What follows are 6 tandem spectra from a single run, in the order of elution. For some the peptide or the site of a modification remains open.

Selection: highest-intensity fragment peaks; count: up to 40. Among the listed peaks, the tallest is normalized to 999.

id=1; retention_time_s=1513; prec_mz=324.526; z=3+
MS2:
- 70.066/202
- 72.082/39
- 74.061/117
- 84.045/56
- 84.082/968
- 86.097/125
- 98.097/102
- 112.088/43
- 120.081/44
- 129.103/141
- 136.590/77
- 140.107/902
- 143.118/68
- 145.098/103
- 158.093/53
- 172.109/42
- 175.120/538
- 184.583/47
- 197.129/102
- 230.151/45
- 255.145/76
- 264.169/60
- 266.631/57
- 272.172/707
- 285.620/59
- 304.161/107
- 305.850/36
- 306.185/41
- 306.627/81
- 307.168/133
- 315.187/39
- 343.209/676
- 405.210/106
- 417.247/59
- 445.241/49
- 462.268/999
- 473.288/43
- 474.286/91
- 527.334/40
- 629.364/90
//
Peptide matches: not identified

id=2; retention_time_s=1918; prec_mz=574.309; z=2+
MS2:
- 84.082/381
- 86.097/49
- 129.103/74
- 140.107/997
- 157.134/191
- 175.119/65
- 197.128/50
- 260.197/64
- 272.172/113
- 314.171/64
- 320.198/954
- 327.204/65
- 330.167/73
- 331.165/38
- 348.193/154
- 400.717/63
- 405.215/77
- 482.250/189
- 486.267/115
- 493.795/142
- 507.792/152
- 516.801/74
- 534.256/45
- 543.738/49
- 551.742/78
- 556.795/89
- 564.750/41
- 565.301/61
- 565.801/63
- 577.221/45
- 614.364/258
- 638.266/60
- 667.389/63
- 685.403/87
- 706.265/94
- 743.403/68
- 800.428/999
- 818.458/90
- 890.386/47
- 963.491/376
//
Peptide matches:
1. K[+56.0262]YGEKRPVD	0.70
2. [+56.0262]-KYGEKRPVD	0.20
Identified fragments for the leading candidate: 800.428 y7, 320.198 a2, 84.082 immonium K-NH3, 963.491 y8, 614.364 y5, 157.134 a1, 482.250 y8²⁺, 348.193 b2, 507.792 b8²⁺, 486.267 y4, 818.458 b6, 405.215 b3, 330.167 y3, 743.403 y6, 400.717 y7²⁺, 565.801 prec-NH3²⁺, 565.301 prec-H2O²⁺, 197.128 int. PV, 534.256 b4, 331.165 b2-NH3

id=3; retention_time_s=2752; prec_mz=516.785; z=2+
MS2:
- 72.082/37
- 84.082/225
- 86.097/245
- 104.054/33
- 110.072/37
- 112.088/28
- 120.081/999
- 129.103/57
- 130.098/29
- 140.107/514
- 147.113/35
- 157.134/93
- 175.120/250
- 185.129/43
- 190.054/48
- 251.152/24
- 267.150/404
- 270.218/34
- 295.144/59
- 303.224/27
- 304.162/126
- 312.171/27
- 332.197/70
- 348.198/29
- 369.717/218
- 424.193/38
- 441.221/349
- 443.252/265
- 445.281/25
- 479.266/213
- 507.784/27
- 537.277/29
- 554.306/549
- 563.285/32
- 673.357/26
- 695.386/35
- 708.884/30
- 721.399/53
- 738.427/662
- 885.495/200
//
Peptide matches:
1. FFK[+56.0262]LHER	0.90
Identified fragments: 120.081 immonium F, 738.427 y5, 554.306 y4, 267.150 a2, 441.221 y3, 443.252 y6²⁺, 175.120 y1, 86.097 immonium L/I, 369.717 y5²⁺, 479.266 b3, 885.495 y6, 304.162 y2, 332.197 int. FK[+56.0262], 295.144 b2, 721.399 y5-NH3, 424.193 y3-NH3, 110.072 immonium H, 537.277 y4-NH3, 112.088 immonium R-NH3, 507.784 prec-H2O²⁺, 445.281 int. FK[+56.0262]L, 251.152 int. LH

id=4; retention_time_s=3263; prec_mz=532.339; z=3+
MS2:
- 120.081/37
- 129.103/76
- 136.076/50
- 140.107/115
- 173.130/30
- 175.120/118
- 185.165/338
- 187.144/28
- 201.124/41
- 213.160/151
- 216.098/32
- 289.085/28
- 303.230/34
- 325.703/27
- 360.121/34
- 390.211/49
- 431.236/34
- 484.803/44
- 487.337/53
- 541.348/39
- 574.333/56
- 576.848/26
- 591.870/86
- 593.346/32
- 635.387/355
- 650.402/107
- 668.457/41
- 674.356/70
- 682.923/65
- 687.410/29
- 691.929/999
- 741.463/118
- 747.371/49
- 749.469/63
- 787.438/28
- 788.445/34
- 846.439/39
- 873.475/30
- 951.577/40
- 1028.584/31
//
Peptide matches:
1. LVLSTLSGRPVK[+56.0262]IR	0.85
Identified fragments: 691.929 y12²⁺, 635.387 y11²⁺, 185.165 a2, 213.160 b2, 741.463 y13²⁺, 175.120 y1, 591.870 y10²⁺, 682.923 y12-H2O²⁺, 484.803 y8²⁺, 201.124 int. LS, 951.577 y8-NH3, 541.348 y9²⁺, 173.130 int. LS-CO

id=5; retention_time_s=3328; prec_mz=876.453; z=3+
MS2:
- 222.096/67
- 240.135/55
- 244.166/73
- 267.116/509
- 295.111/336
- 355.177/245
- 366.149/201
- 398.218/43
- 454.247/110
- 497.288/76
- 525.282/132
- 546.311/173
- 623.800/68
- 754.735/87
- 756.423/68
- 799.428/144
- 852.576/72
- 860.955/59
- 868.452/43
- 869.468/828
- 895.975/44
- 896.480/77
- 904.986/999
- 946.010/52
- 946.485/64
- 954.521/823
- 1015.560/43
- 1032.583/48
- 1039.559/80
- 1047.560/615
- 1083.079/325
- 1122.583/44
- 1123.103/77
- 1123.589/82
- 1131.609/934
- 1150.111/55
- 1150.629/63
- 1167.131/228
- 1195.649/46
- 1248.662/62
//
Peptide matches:
1. MYAPAWVAPEALQKK[+56.0262]PEDTNRR	0.25
2. MYAPAWVAPEALQK[+56.0262]KPEDTNRR	0.15
Identified fragments for the leading candidate: 904.986 y15²⁺, 1131.609 y19²⁺, 869.468 y14²⁺, 954.521 y16²⁺, 1047.560 y17²⁺, 267.116 a2, 295.111 b2, 1083.079 y18²⁺, 355.177 int. PAW, 1167.131 y20²⁺, 366.149 b3, 546.311 y4, 525.282 int. PAWVA, 454.247 int. PAWV, 754.735 y19³⁺, 896.480 y15-NH3²⁺, 756.423 y12²⁺, 1248.662 y21²⁺, 860.955 y14-NH3²⁺, 240.135 int. APA, 946.010 y16-NH3²⁺, 895.975 y15-H2O²⁺

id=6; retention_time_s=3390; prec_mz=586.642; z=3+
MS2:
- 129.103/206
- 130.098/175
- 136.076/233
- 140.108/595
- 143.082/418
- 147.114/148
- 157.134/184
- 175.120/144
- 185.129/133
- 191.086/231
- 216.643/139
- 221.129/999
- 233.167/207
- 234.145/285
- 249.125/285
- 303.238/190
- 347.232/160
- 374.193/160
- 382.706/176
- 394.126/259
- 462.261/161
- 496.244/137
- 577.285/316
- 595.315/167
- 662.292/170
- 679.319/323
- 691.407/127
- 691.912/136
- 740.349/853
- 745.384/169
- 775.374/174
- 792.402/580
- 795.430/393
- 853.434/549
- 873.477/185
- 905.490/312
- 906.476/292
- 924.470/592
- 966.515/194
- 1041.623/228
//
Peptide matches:
1. DNGK[+56.0262]HALIIYDDLSK	0.90
Identified fragments: 740.349 y6, 792.402 b7, 853.434 y7, 679.319 b6, 577.285 y5, 905.490 b8, 234.145 y2, 394.126 int. YDD, 136.076 immonium Y, 129.103 y1-H2O, 966.515 y8, 775.374 b7-NH3, 662.292 b6-NH3, 462.261 y4, 347.232 y3, 147.114 y1

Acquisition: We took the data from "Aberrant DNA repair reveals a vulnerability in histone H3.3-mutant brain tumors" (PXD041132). The specimen is from Homo sapiens. The sample: strain: U2OS; material: cells (histone gel bands from total extract). The proteins had been digested by trypsin. Fragmentation: HCD; instrument: Q Exactive HF.